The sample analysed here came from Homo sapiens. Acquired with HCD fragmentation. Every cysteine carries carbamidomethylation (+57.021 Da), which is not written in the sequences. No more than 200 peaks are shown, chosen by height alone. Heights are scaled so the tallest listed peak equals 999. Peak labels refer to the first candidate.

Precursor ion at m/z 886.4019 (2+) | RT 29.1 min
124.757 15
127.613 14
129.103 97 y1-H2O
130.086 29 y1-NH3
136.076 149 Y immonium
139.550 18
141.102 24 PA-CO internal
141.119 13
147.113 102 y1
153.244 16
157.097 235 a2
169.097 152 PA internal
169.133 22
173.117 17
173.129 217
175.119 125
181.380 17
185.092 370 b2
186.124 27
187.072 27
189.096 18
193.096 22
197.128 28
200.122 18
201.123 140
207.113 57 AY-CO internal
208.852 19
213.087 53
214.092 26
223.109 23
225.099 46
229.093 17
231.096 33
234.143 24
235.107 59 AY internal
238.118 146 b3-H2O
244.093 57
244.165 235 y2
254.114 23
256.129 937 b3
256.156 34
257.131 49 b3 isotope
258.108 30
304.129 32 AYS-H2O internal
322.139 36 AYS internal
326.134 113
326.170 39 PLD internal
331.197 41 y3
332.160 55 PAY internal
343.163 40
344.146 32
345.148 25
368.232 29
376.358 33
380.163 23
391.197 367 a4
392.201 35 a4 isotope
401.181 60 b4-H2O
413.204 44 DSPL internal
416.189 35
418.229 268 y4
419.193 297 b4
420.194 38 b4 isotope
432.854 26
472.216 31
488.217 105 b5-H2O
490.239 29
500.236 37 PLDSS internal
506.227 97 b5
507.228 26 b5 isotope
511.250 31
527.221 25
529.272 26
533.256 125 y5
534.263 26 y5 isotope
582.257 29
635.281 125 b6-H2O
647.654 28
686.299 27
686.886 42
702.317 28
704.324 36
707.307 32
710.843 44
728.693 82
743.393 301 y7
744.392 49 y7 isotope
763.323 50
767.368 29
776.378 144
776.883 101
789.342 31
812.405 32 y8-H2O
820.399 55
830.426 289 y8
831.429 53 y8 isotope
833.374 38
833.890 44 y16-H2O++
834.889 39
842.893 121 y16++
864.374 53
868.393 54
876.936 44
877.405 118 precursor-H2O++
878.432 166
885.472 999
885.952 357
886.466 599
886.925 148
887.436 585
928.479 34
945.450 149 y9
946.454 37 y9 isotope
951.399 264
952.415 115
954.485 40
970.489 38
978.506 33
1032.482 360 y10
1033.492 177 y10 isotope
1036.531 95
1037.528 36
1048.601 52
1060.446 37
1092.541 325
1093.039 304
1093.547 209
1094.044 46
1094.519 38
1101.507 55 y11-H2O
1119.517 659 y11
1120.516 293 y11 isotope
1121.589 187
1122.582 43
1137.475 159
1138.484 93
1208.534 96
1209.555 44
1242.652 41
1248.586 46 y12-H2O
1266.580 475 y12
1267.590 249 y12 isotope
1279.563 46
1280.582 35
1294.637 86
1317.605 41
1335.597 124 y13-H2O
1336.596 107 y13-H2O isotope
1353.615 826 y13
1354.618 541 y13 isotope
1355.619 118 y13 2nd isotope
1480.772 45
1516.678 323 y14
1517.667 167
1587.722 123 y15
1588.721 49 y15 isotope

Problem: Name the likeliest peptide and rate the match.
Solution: SPAYSFSSDSPLDSSPK
P(correct): 0.99

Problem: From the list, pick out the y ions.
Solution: y1, y2, y3, y4, y5, y7, y8, y9, y10, y11, y12, y13, y14, y15 and y16.

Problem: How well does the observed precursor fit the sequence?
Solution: A theoretical m/z of 886.4047 puts the error at -3.1 ppm.